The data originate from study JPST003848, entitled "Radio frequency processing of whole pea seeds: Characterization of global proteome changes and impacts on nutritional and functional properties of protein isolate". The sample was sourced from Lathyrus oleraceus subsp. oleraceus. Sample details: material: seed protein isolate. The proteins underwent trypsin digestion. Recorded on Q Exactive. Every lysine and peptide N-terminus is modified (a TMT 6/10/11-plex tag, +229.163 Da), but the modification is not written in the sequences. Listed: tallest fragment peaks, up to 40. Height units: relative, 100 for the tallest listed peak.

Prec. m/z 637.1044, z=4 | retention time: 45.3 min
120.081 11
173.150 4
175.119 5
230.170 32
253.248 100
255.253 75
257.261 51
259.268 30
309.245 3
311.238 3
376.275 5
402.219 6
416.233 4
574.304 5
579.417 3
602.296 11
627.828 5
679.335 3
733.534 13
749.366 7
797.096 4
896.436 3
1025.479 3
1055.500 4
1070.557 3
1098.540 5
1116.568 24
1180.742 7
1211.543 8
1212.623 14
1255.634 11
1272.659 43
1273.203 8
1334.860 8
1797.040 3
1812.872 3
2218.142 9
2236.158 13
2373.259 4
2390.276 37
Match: GEGEFFEADKEDKK (confidence 90%)
Formula: C103[13C]16H185N21[15N]4O35
Precursor error: +0.1 ppm
Matched intensity: 21%
Cleavages seen: 8 of 13
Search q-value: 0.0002
Source protein: 60S ribosomal protein L6 (KIW84_052090, A0A9D4WR70)
Protein positions: 180-193
Protein's organism: Pisum sativum
Measured neutral mass: 2544.388 Da
Order not fixed by the main ion series: G1-E2, G3-E4, A8-D9, K10-D12
Fragment annotation: y1 at 376.275, y2 at 733.534, y5 at 1334.860, y9 at 1797.040, b2 at 416.233, b4 at 602.296, b5 at 749.366, b6 at 896.436, b7 at 1025.479, b9 at 1211.543, b12 at 1812.872, a4 at 574.304, p++ at 1273.203, immonium F at 120.081, whole tag at 230.170